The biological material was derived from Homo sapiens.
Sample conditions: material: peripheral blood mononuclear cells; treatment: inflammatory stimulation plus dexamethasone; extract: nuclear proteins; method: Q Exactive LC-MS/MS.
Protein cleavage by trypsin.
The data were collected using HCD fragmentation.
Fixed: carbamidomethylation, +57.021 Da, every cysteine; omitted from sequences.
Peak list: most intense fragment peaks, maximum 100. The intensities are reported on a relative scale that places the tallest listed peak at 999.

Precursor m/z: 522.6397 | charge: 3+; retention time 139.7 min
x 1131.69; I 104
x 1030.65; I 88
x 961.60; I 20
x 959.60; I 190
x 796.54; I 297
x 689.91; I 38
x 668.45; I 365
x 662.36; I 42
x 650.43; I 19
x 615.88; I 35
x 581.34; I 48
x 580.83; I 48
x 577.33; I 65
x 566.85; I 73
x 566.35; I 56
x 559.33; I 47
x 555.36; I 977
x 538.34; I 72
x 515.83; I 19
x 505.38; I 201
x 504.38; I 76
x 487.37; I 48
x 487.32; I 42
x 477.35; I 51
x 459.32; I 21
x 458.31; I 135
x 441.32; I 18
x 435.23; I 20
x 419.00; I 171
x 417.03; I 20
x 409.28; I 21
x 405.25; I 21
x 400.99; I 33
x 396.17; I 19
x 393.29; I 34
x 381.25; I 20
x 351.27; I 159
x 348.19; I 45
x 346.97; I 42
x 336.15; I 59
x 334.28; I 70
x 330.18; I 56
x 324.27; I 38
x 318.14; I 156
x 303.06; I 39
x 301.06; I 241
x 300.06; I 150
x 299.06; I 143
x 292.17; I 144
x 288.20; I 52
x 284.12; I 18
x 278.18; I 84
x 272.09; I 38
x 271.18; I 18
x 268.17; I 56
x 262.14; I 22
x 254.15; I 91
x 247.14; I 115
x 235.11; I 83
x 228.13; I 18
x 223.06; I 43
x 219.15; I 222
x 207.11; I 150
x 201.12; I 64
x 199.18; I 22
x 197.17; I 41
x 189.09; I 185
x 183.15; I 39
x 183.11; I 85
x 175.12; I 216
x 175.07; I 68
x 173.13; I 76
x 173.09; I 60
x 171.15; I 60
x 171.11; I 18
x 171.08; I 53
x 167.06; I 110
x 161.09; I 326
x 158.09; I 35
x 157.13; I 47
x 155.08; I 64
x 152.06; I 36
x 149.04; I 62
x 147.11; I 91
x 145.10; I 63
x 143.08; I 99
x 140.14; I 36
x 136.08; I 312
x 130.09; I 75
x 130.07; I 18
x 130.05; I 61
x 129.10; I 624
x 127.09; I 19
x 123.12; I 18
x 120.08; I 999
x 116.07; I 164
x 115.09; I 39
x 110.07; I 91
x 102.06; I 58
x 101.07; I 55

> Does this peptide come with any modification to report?
None.

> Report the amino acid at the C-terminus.
The residue is arginine (R).

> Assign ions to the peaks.
ion	m/z
F immonium	120.08
int PG-CO	127.09
Y immonium	136.08
int TA-CO	145.10
int PG	155.08
y1-NH3	158.09
a2	161.09
b2-H2O	171.08
int GI	171.11
int TA	173.09
int VT-CO	173.13
y1	175.12
int VT-H2O	183.11
b2	189.09
int VT	201.12
int SF-CO	207.11
int FV-CO	219.15
int SF	235.11
int FV	247.14
int LPG	268.17
y2-NH3	271.18
y5(2+)	278.18
y2	288.20
int YK	292.17
b3-H2O	318.14
int FVT-H2O	330.18
b3	336.15
int FVT	348.19
int LPGI	381.25
int YKL	405.25
b4	435.23
y4	458.31
y9(2+)	515.83
y5-NH3	538.34
y5	555.36
y10(2+)	566.35
y10(2+) M+1	566.85
y11(2+)	615.88
y6	668.45
y7	796.54
y8	959.60
y9	1030.65
y10	1131.69

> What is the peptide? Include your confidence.
#1 TSFVTAYKLPGILR [99%]

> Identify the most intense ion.
The ion F immonium gives the peak at m/z 120.08; it corresponds to the immonium ion of phenylalanine.

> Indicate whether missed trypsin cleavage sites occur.
1 skipped, after K8.

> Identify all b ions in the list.
b2, b3 and b4.

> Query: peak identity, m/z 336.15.
Assignment for m/z 336.15: b3, i.e. the first 3 residues (TSF), charge 1+.